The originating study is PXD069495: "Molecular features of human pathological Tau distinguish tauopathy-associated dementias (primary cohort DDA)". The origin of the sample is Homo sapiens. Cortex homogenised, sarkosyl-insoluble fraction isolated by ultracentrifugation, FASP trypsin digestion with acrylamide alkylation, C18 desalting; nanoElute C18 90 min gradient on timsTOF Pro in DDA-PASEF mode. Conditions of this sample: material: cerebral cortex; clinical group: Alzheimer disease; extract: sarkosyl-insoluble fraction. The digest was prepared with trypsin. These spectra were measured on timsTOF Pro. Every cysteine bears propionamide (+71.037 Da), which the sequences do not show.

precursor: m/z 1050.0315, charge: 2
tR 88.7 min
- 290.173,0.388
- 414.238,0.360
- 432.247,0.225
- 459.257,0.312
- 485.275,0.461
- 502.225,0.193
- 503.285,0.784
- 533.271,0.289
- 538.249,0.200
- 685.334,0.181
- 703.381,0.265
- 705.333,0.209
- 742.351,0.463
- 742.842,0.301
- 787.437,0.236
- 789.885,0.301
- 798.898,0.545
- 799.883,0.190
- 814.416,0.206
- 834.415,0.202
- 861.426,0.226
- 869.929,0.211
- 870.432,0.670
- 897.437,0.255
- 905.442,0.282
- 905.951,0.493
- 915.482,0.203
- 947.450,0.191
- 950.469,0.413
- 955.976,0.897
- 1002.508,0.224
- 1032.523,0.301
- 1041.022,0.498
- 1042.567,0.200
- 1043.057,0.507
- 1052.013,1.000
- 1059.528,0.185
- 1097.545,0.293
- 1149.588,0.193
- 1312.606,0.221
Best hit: EQASHLGGAVFSGAGNIAAATGL
Conf.: 98%
Theoretical neutral mass: 2098.0443 Da; Intensity explained: 63%; Backbone bonds with an ion: 11 of 22; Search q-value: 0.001; Taxon: Homo sapiens; Peptide ends: one end was not made by the enzyme; Residues whose order the peaks leave open: E1-V10, G13-A14, G22-L23
Peak annotations: 290.173 y3; 414.238 y5-H2O; 432.247 y5; 485.275 y6-H2O; 503.285 y6; 685.334 b15^2; 705.333 b7-H2O; 742.351 b16^2; 787.437 y9; 789.885 b17-H2O^2; 798.898 b17^2; 834.415 b18^2; 861.426 b19-NH3^2; 869.929 b19^2; 905.442 b20^2; 905.951 b20^2+i; 915.482 y11; 947.450 b21-NH3^2; 950.469 b10; 955.976 b21^2; 1002.508 y12; 1041.022 parent-H2O^2; 1097.545 b11; 1149.588 y13; 1312.606 b14